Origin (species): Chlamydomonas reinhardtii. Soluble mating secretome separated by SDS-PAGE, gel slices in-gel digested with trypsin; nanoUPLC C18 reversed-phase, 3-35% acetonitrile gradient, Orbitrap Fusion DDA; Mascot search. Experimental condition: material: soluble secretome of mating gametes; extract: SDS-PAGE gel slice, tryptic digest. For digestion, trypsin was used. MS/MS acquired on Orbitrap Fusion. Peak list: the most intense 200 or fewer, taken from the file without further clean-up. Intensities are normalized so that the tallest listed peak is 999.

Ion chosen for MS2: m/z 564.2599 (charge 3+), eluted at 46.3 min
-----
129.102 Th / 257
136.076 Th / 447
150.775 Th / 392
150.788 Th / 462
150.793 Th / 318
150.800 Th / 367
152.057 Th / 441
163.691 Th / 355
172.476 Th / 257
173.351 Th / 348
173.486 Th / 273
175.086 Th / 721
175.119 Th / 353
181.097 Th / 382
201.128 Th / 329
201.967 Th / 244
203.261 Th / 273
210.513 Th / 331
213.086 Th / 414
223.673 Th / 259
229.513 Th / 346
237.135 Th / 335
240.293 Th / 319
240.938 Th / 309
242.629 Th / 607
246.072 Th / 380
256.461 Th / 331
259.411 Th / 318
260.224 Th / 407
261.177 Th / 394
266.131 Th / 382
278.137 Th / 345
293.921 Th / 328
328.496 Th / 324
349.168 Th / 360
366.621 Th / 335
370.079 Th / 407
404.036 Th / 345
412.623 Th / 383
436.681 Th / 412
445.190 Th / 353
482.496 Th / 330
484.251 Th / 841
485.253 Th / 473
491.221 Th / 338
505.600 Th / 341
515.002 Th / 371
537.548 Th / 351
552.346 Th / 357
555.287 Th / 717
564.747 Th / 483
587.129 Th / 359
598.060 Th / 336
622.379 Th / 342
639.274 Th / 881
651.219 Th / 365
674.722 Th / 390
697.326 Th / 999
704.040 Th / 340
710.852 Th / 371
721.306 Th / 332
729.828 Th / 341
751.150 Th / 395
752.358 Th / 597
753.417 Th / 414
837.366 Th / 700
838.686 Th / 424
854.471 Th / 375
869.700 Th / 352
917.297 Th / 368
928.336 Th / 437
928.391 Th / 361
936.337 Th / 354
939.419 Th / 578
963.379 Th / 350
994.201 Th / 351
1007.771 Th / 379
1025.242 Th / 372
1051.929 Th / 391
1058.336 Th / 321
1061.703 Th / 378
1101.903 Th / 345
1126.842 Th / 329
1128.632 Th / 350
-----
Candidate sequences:
- HVDTADLPDGDAPPDR [probable]
PTMs: none
Monoisotopic mass: 1689.7594 Da
Precursor error: -0.9 ppm
Bonds covered: 6 of 15
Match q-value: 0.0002
Precursor neutral mass: 1689.758 Da
Residues whose order the peaks leave open: H1-V2, D3-D6, P8-D11, P13-D15
Assignments: 639.274 is b6 | 484.251 is y4 | 555.287 is y5 | 242.629 is y4++ | 752.358 is b7 | 939.419 is y9 | 485.253 is y4 isotope | 175.119 is y1 | 237.135 is b2